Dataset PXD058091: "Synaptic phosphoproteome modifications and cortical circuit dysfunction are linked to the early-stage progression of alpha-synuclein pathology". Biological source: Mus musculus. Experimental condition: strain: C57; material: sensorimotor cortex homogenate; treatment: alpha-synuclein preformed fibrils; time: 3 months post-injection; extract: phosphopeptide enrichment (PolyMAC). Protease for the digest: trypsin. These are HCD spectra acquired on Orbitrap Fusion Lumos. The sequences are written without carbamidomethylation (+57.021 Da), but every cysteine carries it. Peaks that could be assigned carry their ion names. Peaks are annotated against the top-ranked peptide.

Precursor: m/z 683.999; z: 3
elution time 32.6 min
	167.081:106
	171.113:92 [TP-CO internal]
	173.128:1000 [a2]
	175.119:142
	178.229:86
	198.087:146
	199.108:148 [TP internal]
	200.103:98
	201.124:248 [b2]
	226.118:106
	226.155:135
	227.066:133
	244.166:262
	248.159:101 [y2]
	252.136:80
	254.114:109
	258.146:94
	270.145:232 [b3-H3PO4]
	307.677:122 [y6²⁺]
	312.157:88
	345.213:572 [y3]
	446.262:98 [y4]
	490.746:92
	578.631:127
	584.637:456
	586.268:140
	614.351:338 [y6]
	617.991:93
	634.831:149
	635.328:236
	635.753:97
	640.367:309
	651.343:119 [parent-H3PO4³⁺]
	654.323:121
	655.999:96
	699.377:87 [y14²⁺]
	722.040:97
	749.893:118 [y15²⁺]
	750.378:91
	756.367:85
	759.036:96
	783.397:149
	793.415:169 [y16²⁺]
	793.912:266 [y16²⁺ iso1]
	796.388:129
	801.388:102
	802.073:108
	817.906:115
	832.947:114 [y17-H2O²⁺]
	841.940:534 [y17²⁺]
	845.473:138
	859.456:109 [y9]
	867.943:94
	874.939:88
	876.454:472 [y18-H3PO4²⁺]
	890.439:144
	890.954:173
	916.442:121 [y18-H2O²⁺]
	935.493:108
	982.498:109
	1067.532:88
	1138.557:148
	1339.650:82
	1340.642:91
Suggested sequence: TVS[Phospho]PSTIRDGPSSAPATPTK
Assignment confidence: near certain
Monoisotopic mass: 2048.9780 Da
Share of listed intensity explained: 47%
Precursor neutral mass: 2048.975 Da